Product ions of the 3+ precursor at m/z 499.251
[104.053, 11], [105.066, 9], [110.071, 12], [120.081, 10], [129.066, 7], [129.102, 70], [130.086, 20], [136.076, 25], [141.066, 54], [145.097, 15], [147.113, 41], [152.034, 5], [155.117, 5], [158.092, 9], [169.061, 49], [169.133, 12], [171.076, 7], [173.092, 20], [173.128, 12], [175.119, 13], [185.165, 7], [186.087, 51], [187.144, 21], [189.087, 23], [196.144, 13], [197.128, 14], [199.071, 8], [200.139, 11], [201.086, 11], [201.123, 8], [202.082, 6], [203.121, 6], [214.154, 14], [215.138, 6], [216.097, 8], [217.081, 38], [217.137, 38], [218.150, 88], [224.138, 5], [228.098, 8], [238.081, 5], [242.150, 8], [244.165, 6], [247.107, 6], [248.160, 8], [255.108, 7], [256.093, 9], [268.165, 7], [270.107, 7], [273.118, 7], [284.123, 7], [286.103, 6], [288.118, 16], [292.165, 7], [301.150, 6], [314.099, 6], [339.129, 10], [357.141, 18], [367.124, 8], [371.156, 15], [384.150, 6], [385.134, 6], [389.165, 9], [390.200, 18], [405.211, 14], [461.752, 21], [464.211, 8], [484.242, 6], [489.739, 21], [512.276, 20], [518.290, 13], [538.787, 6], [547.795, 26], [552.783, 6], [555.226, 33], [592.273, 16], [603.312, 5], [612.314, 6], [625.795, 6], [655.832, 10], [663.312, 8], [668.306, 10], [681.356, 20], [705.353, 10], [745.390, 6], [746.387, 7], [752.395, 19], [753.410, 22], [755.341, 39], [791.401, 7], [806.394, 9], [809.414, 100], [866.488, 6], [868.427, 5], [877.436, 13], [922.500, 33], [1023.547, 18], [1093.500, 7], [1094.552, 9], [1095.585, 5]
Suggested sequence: ANSEATLGAYKGDAK
Match confidence: very high, 99%
Modified residues: none
Chemical formula: C63H102N18O24
Cleavages seen: 12 of 14
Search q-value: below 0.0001
Precursor neutral mass: 1494.731 Da
Order taken from the database: A1-N2, G12-D13
Peak assignments: [(809.41, "y8"), (218.15, "y2"), (129.10, "y1-H2O"), (186.09, "b2"), (169.06, "b2-NH3"), (147.11, "y1"), (217.08, "internal SE"), (922.50, "y9"), (547.80, "y11²⁺"), (136.08, "immonium Y"), (189.09, "internal SE-CO"), (187.14, "internal TL-CO"), (461.75, "y9²⁺"), (681.36, "y6"), (130.09, "y1-NH3"), (512.28, "y10²⁺"), (173.09, "internal AT"), (752.40, "y7"), (390.20, "y4"), (1023.55, "y10"), (288.12, "internal SEA"), (145.10, "internal AT-CO"), (405.21, "y8²⁺"), (197.13, "internal TL-H2O"), (518.29, "y5"), (200.14, "y2-H2O"), (201.09, "internal EA"), (655.83, "y13²⁺"), (158.09, "a2"), (256.09, "b3-NH3"), (389.17, "internal SEAT"), (242.15, "internal LGA"), (199.07, "internal SE-H2O"), (464.21, "internal YKGD"), (201.12, "y2-NH3"), (255.11, "b3-H2O"), (273.12, "b3"), (791.40, "y8-H2O"), (129.07, "internal GA"), (270.11, "internal SEA-H2O"), (292.17, "internal YK"), (538.79, "y11-H2O²⁺"), (202.08, "internal NS"), (215.14, "internal TL"), (301.15, "internal KGD"), (612.31, "y12²⁺"), (385.13, "b4-NH3"), (384.15, "b4-H2O"), (603.31, "y12-H2O²⁺")]

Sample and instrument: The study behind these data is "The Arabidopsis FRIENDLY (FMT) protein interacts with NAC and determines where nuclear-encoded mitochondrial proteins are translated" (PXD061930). Sample species: Arabidopsis thaliana. Conditions of this sample: material: seedlings; time: 8 days growth, 6 h biotin labelling; medium: liquid medium; extract: streptavidin-purified biotinylated proteins, on-bead trypsin digest. Proteins were cut into peptides with trypsin. What were the spectra measured on? Q Exactive Plus.